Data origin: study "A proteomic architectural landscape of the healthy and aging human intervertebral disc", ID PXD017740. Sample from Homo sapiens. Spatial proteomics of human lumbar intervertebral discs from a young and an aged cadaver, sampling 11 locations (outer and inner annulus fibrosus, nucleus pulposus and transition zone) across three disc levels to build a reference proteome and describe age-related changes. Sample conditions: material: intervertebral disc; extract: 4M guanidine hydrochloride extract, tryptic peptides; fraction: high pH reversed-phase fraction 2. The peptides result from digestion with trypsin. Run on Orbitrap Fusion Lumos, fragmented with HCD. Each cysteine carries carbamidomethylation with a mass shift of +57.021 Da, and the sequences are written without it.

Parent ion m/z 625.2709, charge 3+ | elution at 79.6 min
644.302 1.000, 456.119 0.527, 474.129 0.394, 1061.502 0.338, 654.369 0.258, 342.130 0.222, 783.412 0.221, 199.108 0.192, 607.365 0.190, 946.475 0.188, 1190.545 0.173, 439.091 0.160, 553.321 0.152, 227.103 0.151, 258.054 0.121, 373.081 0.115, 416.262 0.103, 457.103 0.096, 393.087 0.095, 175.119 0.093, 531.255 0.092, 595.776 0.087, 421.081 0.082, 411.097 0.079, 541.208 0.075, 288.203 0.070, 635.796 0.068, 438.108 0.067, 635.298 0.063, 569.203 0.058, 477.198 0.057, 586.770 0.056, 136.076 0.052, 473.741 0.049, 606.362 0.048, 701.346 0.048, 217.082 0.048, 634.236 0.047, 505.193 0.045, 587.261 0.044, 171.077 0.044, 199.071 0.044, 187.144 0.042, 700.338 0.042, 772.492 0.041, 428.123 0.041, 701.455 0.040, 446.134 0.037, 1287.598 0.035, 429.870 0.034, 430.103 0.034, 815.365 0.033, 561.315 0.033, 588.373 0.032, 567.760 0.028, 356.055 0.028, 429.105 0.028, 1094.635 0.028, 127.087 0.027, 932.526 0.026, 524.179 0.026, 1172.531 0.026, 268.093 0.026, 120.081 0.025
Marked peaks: 175.119 = y_1; 288.203 = y_2; 416.262 = y_3; 553.321 = y_4; 654.369 = y_5; 783.412 = y_6; 946.475 = y_7; 473.741 = y_7(2+); 1061.502 = y_8; 531.255 = y_8(2+); 1190.545 = y_9; 595.776 = y_9(2+); 1287.598 = y_10; 644.302 = y_10(2+); 258.054 = b_2; 373.081 = b_3; 474.129 = b_4; 1172.531 = y_9-18; 586.770 = y_9-18(2+); 587.261 = y_9-17(2+); 635.298 = y_10-18(2+); 356.055 = b_3-17; 456.119 = b_4-18; 457.103 = b_4-17; 569.203 = b_5-18; 446.134 = a_4; 199.071 = internal DT-18; 199.108 = internal PE-28; 217.082 = internal DT; 227.103 = internal PE; 342.130 = internal PED; 505.193 = internal PEDY; 634.236 = internal PEDYE; 136.076 = Imm-Y; 635.796 = y_10-18(2+) M+1
Candidates, best first:
1) CN[-17.0265]DTIPEDYETHQLR | 75%
Precursor neutral mass: 1872.791 Da